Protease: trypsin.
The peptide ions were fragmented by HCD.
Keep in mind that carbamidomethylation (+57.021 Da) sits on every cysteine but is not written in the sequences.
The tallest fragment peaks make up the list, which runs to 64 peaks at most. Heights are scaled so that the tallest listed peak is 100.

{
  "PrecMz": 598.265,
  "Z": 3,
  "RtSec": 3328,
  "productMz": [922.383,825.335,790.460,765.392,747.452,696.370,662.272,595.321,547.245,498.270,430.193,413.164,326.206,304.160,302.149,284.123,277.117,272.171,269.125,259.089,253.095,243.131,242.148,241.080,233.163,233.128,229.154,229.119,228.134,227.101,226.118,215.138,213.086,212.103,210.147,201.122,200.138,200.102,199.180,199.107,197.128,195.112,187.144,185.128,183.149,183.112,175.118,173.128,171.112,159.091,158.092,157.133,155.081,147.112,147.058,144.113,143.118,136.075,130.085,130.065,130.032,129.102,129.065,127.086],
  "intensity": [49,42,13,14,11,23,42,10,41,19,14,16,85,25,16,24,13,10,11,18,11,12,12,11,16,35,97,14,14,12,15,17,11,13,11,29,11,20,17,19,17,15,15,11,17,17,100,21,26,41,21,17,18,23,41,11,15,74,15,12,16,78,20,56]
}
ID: K[Carbamyl]EEFFFPYDNEER [fair]; else [Carbamyl]-KEEFFFPYDNEER [speculative]
Observed mass: 1791.773 Da
Assigned peaks for the first candidate: immonium Y (136.075); a(1)+ (144.113); y(1)-NH3+ (158.092); y(1)+ (175.118); b(2)-NH3+ (284.123); y(2)+ (304.160); b(3)-NH3+ (413.164); b(3)+ (430.193); y(4)+ (547.245); y(5)+ (662.272); y(6)+ (825.335); y(7)+ (922.383)